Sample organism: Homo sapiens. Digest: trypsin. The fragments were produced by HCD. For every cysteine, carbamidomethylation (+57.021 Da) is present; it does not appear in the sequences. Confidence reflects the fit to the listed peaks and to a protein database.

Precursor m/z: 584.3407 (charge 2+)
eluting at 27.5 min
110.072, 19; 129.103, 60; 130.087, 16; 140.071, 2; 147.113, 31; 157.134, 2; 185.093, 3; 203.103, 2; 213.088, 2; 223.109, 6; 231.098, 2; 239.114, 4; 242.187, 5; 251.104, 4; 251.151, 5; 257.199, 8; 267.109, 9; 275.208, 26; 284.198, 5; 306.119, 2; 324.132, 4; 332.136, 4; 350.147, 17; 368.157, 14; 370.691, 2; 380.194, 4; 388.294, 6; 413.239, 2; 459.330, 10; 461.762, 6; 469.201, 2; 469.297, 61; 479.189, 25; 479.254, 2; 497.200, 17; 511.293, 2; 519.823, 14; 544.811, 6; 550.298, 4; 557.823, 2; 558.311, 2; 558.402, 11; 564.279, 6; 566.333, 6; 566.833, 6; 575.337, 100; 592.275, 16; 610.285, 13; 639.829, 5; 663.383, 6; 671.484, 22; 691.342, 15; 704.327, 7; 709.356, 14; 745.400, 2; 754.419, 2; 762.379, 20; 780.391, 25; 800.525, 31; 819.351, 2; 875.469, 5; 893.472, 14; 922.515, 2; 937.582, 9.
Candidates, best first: {"ETHEIVAIKK": "99%"}
Modifications: none; Formula: C52H90N14O16; Intensity explained: 86%; Protein match: Cyclin-dependent kinase-like 5 (CDKL5, O76039); Position in protein: 34-43; Species: Homo sapiens; Order taken from the database: none
Fragment matches: 110.072 = imm(H); 129.103 = y1-H2O; 130.087 = y1-NH3; 147.113 = y1; 203.103 = a2; 213.088 = b2-H2O; 231.098 = b2; 239.114 = int TH; 242.187 = int IK; 257.199 = y2-H2O; 267.109 = int HE; 275.208 = y2; 284.198 = int IVA; 350.147 = b3-H2O; 368.157 = b3; 380.194 = int HEI; 388.294 = y3; 413.239 = int EIVA; 459.330 = y4; 469.297 = y8++; 479.189 = b4-H2O; 497.200 = b4; 511.293 = b9++; 519.823 = y9++; 558.402 = y5; 575.337 = prec-H2O++; 592.275 = b5-H2O; 610.285 = b5; 671.484 = y6; 691.342 = b6-H2O; 709.356 = b6; 762.379 = b7-H2O; 780.391 = b7; 800.525 = y7; 875.469 = b8-H2O; 893.472 = b8; 937.582 = y8